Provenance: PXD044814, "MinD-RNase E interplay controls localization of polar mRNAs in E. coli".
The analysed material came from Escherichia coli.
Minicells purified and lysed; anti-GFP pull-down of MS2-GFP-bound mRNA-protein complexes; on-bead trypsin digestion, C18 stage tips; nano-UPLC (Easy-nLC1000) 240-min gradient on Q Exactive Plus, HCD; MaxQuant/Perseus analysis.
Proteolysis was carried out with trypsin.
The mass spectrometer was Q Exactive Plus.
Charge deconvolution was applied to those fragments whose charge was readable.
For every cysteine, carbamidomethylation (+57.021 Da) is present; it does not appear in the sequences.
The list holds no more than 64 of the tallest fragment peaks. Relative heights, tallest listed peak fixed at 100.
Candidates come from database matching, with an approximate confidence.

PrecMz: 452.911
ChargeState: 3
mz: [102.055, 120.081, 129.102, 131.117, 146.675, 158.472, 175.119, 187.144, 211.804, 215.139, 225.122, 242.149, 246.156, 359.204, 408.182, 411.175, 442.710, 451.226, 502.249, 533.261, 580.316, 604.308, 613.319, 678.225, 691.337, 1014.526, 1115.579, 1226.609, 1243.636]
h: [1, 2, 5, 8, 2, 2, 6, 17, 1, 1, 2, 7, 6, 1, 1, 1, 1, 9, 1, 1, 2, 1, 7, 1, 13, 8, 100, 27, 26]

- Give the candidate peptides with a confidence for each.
  LQTLPRDSSPSR
Confidence: high

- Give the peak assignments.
  y1 175.119 | y3 359.204 | y5 533.261 | y8++ 451.226 | y9 1014.526 | y10 1115.579 | y11 1243.636 | b2 242.149 | y8-NH3++ 442.710 | y11-NH3 1226.609 | y11-H2O++ 613.319 | b2-NH3 225.122 | internal TL-CO 187.144 | internal TL 215.139

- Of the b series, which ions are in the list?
  b2.